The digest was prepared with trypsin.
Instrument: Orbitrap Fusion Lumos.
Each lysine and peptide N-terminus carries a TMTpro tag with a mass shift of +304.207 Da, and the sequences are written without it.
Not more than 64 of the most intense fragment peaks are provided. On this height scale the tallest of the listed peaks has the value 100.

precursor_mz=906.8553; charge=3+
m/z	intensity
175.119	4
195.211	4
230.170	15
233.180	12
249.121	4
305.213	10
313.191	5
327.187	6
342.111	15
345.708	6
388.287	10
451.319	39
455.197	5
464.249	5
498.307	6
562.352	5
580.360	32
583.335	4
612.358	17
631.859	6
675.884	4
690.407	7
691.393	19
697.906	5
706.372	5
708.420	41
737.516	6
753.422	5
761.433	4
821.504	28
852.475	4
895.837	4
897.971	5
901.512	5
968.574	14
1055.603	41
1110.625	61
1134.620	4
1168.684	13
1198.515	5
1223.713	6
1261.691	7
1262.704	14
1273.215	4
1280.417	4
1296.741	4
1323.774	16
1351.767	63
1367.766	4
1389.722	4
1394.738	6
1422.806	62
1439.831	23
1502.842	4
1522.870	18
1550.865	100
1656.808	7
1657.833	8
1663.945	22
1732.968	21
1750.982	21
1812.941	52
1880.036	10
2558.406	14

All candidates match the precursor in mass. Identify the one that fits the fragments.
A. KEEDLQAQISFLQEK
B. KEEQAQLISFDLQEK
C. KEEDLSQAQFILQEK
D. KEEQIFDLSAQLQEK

Option A: KEEDLQAQISFLQEK. How many b and y ions match? 19 for A, 7 for B, 10 for C and 7 for D.

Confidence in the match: 99%
Fragment ions:
- y1, 451.319
- y2, 580.360
- y3, 708.420
- y4, 821.504
- y5, 968.574
- y6, 1055.603
- y7, 1168.684
- y8, 1296.741
- b1, 737.516
- b3++, 498.307
- b4, 1110.625
- b5, 1223.713
- b5++, 612.358
- b6, 1351.767
- b7, 1422.806
- b8, 1550.865
- b9, 1663.945
- b10, 1750.982
- b14++, 1134.620
- y2-H2O, 562.352
- y3-H2O, 690.407
- y3-NH3, 691.393
- y3-H2O++, 345.708
- y9-NH3++, 675.884
- b10-H2O, 1732.968
- b11-H2O, 1880.036
- a6, 1323.774
- a8, 1522.870
- intact tag, 305.213